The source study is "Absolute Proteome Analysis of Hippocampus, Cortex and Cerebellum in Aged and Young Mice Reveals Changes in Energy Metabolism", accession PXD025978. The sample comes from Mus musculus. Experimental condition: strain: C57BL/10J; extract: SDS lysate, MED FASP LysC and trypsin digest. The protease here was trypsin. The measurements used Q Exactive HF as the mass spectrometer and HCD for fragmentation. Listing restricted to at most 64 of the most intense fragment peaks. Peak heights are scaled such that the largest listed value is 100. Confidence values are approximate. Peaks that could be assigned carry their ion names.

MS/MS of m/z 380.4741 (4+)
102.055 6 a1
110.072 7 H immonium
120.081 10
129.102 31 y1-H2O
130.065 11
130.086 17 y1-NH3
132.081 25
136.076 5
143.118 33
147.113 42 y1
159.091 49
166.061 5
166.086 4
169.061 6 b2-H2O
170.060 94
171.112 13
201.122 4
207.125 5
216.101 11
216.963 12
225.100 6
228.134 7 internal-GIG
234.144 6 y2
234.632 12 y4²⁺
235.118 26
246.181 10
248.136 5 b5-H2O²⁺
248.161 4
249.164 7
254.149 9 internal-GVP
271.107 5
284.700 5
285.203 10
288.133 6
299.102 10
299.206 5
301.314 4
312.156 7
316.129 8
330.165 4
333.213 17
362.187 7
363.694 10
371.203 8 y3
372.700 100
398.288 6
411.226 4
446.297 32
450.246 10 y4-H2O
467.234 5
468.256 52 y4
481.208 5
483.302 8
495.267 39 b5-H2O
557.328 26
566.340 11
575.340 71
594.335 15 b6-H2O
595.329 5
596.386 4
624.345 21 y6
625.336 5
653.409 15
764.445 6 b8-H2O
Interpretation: EGIGRVIGLGVPHSK
P(correct): 90%
PTMs: none
Calculated monoisotopic mass: 1517.8678 Da
Mass error: -0.3 ppm
Matched intensity: 29%
Protein match: Mitochondrial outer membrane protein SLC25A46 (Slc25a46, Q9CQS4)
Residues: 242-256
Taxon: Mus musculus
Neutral mass: 1517.867 Da
Order not fixed by the main ion series: E1-L9, G10-V11